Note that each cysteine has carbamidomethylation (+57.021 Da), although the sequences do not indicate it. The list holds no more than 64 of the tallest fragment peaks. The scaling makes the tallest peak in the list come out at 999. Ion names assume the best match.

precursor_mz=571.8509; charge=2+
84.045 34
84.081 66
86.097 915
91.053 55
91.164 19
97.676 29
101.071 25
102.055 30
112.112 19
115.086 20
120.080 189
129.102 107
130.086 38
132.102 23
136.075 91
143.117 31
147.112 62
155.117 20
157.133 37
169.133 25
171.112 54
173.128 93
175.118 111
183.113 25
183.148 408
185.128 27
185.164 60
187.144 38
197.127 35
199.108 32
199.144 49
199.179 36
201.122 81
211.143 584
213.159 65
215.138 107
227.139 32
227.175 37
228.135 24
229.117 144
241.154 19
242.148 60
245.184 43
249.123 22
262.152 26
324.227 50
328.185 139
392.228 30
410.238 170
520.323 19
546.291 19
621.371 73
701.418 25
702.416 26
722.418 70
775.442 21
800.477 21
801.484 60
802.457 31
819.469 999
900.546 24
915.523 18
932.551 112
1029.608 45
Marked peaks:
175.12,y1 +R
520.32,y4 +FVV
621.37,y5 +T
722.42,y6 +T
819.47,y7 +P
410.24,y7++
932.55,y8 +I
1029.61,y9 +P
211.14,b2 +LP
324.23,b3 +I
915.52,y8-NH3
183.15,a2
171.11,int. PT-CO
199.11,int. PT
199.14,int. VV
249.12,int. TF
546.29,int. PTTFV
86.10,immonium L/I
120.08,immonium F
Shortlist:
- LPIPTTFVVR - 0.99
PTMs: none
Elemental formula: C55H91N13O13
Explained intensity: 66%
Bonds covered: 7 of 9
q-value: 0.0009
Order taken from the database: F7-V9

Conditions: Protease for the digest: trypsin. The measurements used Q Exactive Plus as the mass spectrometer and HCD for fragmentation.